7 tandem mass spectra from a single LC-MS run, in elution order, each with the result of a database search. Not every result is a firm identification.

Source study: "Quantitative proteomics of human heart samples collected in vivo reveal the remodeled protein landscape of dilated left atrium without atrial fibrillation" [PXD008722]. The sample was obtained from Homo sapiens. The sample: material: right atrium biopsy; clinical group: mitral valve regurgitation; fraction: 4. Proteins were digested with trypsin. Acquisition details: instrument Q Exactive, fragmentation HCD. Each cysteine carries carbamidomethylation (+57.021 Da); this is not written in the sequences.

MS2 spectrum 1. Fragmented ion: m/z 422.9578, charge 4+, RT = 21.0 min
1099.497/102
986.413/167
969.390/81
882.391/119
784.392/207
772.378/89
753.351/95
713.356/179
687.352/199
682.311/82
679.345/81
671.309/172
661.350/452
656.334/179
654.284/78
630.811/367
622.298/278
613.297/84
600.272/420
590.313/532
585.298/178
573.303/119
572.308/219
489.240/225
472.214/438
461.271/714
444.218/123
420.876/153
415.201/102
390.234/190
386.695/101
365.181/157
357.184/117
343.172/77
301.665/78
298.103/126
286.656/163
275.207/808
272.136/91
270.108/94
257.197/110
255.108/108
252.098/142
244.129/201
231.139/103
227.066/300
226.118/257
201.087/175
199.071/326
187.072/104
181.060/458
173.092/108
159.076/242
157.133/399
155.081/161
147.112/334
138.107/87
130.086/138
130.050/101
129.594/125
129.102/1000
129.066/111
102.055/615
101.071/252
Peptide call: EN[Deamidated]AIDRAEQAEADKK - 50%; alternatively EN[Deamidated]ALDRAEQAEADKK - 50%
Mass alone cannot separate the I and L versions.
Annotation, assuming the first:
129.10 y1-H2O
275.21 y2
461.27 y4
102.06 a1
590.31 y5
661.35 y6
472.21 int DRAE
630.81 y11^2
147.11 y1
227.07 b2-H2O
622.30 y11-NH3^2
101.07 immonium Q
159.08 int N[Deamidated]A-CO
572.31 y5-H2O
244.13 int DK
687.35 y12^2
390.23 y3
201.09 int AE
286.66 y5-H2O^2
420.88 y11^3
130.09 y1-NH3
298.10 b3-H2O
129.59 y2-NH3^2
882.39 b8-H2O
573.30 y10^2
357.18 int RAE
257.20 y2-H2O
173.09 int AE-CO
187.07 int N[Deamidated]A
231.14 y4^2
1099.50 b10
386.70 y7-NH3^2
753.35 b7-H2O
272.14 int DR
772.38 y7-NH3
138.11 y2^2
682.31 b6-H2O
343.17 int DRA

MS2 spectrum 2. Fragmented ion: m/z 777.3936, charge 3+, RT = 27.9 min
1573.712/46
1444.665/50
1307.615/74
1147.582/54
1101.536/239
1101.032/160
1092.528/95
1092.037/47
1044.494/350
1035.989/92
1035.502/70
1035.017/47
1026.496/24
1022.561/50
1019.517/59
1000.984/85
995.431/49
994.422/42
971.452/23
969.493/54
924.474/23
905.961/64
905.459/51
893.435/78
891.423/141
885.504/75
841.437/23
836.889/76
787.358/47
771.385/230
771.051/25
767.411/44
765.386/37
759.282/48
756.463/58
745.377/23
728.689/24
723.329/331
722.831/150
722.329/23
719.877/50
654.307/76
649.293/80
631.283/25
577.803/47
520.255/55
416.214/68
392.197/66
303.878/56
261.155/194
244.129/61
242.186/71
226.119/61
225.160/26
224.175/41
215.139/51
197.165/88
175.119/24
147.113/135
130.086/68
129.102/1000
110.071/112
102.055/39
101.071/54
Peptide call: KLSSQLVEHCQKLEEQMNK isolated at M+1 - 99%
Molecular formula: C97H165N29O33S2 | Calculated monoisotopic mass: 2328.1566 Da | Explained intensity: 89% | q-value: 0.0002 | From protein: Dystrophin (DMD, P11532) | Position in protein: 1031-1049 | Taxon: Homo sapiens
Annotation:
129.10 y1-H2O
1044.49 y17^2
723.33 y11^2 iso1
1101.54 y18^2 iso1
771.39 precursor-NH3^3
261.16 y2
1101.03 y18^2
722.83 y11^2
891.42 y7
147.11 y1
110.07 immonium H
1092.53 y18-NH3^2
1035.99 y17-NH3^2
1000.98 y16^2
649.29 y5
893.44 y14^2
836.89 y13^2
654.31 y10^2
885.50 b8
1307.62 y10
242.19 b2
1035.50 y17-H2O^2
416.21 int LSSQ
130.09 y1-NH3
392.20 y3
905.96 b15^2 iso1
244.13 y2-NH3
1019.52 y8
756.46 b7
520.26 y4
969.49 b16^2
1147.58 y9
101.07 immonium Q
905.46 b15^2
719.88 b12^2
1444.67 y11
1022.56 b9
1092.04 b18^2
1035.02 b17^2
787.36 y12^2
1573.71 y12
767.41 b13-H2O^2
224.18 b2-H2O
102.06 immonium E
225.16 b2-NH3
771.05 precursor-H2O^3
631.28 y5-H2O
1026.50 b17-NH3^2

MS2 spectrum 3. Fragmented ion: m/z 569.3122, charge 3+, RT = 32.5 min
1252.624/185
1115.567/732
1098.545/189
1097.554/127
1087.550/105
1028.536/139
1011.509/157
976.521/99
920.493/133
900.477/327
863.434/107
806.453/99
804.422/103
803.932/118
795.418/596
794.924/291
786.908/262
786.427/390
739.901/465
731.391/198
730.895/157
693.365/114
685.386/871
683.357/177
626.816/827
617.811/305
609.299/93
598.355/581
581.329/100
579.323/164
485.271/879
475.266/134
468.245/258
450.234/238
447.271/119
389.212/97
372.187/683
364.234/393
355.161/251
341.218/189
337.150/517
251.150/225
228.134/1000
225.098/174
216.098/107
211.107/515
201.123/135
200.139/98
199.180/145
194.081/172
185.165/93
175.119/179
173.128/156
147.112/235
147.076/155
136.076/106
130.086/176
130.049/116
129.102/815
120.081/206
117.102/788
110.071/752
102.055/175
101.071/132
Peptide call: VQLLHSQNTSLIN[Ammonia-loss]QK - 50%; alternatively VQLLHSQNTSLINQ[Ammonia-loss]K - 20%
Same sequence; the site is what is uncertain.
Annotation, assuming the first:
228.13 b2
485.27 y4
685.39 y6
626.82 y11^2
129.10 y1-H2O
110.07 immonium H
1115.57 y10
372.19 y3
795.42 y14-NH3^2
598.36 y5
211.11 b2-NH3
739.90 y13^2
364.23 int LLH
786.43 y7
900.48 y8
617.81 y11-H2O^2
794.92 y14-H2O^2
468.25 y4-NH3
355.16 y3-NH3
147.11 y1
251.15 int LH
731.39 y13-NH3^2
1098.55 y10-NH3
341.22 b3
1252.62 y11
683.36 y12^2
130.09 y1-NH3
225.10 int HS
1011.51 y9-NH3
730.90 y13-H2O^2
173.13 int SL-CO
1028.54 y9
201.12 int SL
920.49 b8
101.07 immonium Q
1097.55 y10-H2O
803.93 y14^2
216.10 int SQ
581.33 y5-NH3
806.45 b7
200.14 a2

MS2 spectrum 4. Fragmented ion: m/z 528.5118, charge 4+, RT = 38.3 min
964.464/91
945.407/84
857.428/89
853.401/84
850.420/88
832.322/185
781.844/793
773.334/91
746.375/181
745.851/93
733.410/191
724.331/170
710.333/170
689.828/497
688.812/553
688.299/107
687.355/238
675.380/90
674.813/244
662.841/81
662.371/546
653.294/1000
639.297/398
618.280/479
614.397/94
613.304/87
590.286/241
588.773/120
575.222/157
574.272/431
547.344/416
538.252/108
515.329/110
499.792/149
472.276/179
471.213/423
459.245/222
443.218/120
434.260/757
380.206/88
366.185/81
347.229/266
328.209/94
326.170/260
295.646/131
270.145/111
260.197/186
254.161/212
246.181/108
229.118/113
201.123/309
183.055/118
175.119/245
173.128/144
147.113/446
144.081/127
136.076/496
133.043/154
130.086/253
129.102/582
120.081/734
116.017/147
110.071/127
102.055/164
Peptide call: RPGCFLCREEAADLSSLK isolated at M+2 - 99%
Molecular formula: C88H145N27O29S2 | Calculated monoisotopic mass: 2108.0143 Da | Explained intensity: 65% | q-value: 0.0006 | From protein: Peroxiredoxin-like 2A (PRXL2A, Q9BRX8) | Position in protein: 82-99 | Taxon: Homo sapiens
Annotation:
653.29 b10^2
781.84 b13^2
434.26 y4
120.08 immonium F
129.10 y1-H2O
688.81 b11^2
662.37 y6
689.83 y12^2
618.28 b5
147.11 y1
471.21 b4
547.34 y5
201.12 int LS
347.23 y3
130.09 y1-NH3
590.29 a5
254.16 b2
733.41 y7
260.20 y2
746.38 y13^2
724.33 b12^2
102.06 immonium E
575.22 int CREE
133.04 immonium C(cam)
173.13 int LS-CO
588.77 b9^2
443.22 a4
229.12 int DL
773.33 b13-NH3^2
366.19 b6^2

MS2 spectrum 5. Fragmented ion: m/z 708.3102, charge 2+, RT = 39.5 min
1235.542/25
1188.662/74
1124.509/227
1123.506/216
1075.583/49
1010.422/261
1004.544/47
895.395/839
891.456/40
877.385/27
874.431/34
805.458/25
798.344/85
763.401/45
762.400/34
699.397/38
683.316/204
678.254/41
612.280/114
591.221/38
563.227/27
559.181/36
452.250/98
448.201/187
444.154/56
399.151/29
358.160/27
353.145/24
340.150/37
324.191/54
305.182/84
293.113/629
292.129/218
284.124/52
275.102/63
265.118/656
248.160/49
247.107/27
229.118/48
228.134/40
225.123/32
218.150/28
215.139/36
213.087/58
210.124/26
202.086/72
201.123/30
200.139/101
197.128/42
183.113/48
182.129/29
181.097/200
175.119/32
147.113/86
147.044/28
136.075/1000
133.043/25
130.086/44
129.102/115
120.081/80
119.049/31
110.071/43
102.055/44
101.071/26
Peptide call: YQ[Deamidated]IDPDACFSAK - 98%
Molecular formula: C62H90N14O22S | Calculated monoisotopic mass: 1414.6075 Da | Explained intensity: 77% | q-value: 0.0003 | From protein: Non-selective voltage-gated ion channel VDAC1 (VDAC1, P21796) | Position in protein: 225-236 | Taxon: Homo sapiens
Annotation:
136.08 immonium Y
895.40 y8
265.12 a2
293.11 b2
1010.42 y9
1124.51 y10 iso1
1123.51 y10
683.32 y6
448.20 y8^2
129.10 y1-H2O
612.28 y5
200.14 y2-H2O
452.25 y4
147.11 y1
798.34 y7
305.18 y3
120.08 immonium F
275.10 b2-H2O
213.09 int DP
444.15 int PDAC
284.12 int PDA
229.12 int ID
130.09 y1-NH3
678.25 int PDACFS
591.22 int PDACF
201.12 y2-NH3
399.15 int DPDA
218.15 y2
358.16 int Q[Deamidated]ID
877.39 y8-H2O
133.04 immonium C(cam)

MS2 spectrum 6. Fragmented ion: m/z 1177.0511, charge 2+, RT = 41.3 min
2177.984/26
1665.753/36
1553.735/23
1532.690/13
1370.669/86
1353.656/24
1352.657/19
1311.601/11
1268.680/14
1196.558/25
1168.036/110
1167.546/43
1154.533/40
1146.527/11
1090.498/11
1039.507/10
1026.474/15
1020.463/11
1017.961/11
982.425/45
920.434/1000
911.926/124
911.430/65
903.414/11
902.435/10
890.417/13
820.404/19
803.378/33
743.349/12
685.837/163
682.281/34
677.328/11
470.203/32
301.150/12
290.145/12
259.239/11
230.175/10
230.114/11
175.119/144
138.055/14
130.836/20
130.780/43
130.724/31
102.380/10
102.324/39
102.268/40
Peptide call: TAGAPDPAWDWQHVGPGYRDR isolated at M+1 - 90%
Molecular formula: C105H146N32O31 | Calculated monoisotopic mass: 2351.0832 Da | Explained intensity: 83% | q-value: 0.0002 | From protein: Nucleolar protein 3 (NOL3, O60936) | Position in protein: 83-103 | Taxon: Homo sapiens
Annotation:
920.43 y15^2
685.84 y11^2
175.12 y1
911.93 y15-NH3^2
1168.04 precursor-NH3^2
1370.67 y11
911.43 y15-H2O^2
982.43 b10
1167.55 precursor-H2O^2
682.28 int PDPAWD
803.38 y7-NH3
470.20 int DPAW
2177.98 b20
1353.66 y11-H2O iso1
1352.66 y11-H2O
820.40 y7
1026.47 y17^2
1532.69 b14
290.15 y2
301.15 b4
743.35 y12^2
1017.96 y17-NH3^2
677.33 y11-NH3^2
1090.50 y19^2
230.11 b3
1039.51 y9-NH3

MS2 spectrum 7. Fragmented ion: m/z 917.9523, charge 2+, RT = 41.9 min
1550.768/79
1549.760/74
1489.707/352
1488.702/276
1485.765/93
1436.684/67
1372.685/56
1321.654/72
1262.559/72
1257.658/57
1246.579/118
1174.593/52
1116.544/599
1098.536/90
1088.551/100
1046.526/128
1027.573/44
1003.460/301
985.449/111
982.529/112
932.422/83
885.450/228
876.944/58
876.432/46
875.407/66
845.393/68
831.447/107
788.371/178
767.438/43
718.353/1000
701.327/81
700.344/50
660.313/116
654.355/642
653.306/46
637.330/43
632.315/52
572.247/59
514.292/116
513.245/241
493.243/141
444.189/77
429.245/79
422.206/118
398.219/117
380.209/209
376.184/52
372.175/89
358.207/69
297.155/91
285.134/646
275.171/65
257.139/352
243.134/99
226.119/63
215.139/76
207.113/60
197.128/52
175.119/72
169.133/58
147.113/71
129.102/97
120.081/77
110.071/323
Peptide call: HFLDFQGSAIPQAM[Oxidation]QK isolated at M+1 - 99%
Molecular formula: C82H124N22O24S | Calculated monoisotopic mass: 1832.8880 Da | Explained intensity: 80% | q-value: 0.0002 | From protein: Prostaglandin reductase 3 (PTGR3, Q8N4Q0) | Position in protein: 20-35 | Taxon: Homo sapiens
Annotation:
718.35 y6
285.13 b2
654.36 y6-CH4SO
1116.54 b10
257.14 a2
110.07 immonium H
1003.46 b9
513.25 b4
885.45 y8-NH3
380.21 b3-H2O
788.37 b6
493.24 y4
1046.53 y10
422.21 y3
398.22 b3
660.31 b5
982.53 y10-CH4SO
985.45 b9-H2O
1088.55 a10
129.10 y1-H2O
1485.77 y14-CH4SO
297.16 int PQA
1098.54 b10-H2O
932.42 b8
701.33 y6-NH3
429.25 y4-CH4SO
1550.77 y14 iso1
120.08 immonium F
444.19 int PQAM[Oxidation]
1549.76 y14
1321.65 y12
147.11 y1
358.21 y3-CH4SO
845.39 b7
1436.68 y13
275.17 y2
226.12 int PQ
572.25 int PQAM[Oxidation]Q
1257.66 y12-CH4SO
1372.69 y13-CH4SO
632.32 a5
376.18 int FLD
1174.59 y11
767.44 y7-CH4SO